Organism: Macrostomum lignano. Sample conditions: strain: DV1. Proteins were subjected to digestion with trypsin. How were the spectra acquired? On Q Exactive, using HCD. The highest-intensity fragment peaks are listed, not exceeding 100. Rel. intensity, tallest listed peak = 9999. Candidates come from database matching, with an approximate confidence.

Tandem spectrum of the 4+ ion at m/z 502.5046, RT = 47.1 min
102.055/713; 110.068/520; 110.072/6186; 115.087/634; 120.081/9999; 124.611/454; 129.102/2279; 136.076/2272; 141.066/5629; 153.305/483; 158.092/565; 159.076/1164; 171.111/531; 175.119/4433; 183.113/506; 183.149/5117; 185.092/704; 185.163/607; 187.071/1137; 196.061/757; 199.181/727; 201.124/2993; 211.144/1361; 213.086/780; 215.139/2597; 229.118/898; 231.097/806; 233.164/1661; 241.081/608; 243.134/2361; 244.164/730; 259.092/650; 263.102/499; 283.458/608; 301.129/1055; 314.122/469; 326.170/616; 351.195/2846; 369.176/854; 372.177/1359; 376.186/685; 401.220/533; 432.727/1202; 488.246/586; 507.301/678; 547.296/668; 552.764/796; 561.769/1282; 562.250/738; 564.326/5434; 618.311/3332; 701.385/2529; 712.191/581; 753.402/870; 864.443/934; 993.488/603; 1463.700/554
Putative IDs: {"ADLFDPIIEEYHGGFKR": "confident, 99%"}
Modified residues: none
Molecular formula: C93H135N23O27
Theoretical neutral mass: 2005.9898 Da
Explained intensity: 78%
Bonds covered: 10 of 16
Precursor neutral mass: 2005.989 Da
Residues the ladder does not order: A1-D2, L3-D5, P6-I7, G14-K16
Ion assignments:
  102.055 imm. E
  110.072 imm. H
  120.081 imm. F
  136.076 imm. Y
  158.092 y(1)-NH3
  159.076 a(2)
  175.119 y(1)
  183.149 int. PI-CO
  185.092 int. DP-CO
  187.071 b(2)
  201.124 int. DL-CO
  211.144 int. PI
  213.086 int. DP
  215.139 int. IE-CO
  229.118 int. DL
  231.097 int. EE-CO
  241.081 int. EE-H2O
  243.134 int. IE
  259.092 int. EE
  263.102 int. FD
  301.129 int. YH
  326.170 int. DPI
  351.195 y(6)²⁺
  372.177 int. IEE
  376.186 int. DLF
  432.727 y(7)²⁺
  488.246 y(8)-H2O²⁺
  507.301 y(4)
  547.296 y(5)-NH3
  552.764 y(9)-H2O²⁺
  561.769 y(9)²⁺
  562.250 b(5)
  564.326 y(5)
  618.311 y(10)²⁺
  701.385 y(6)
  864.443 y(7)
  993.488 y(8)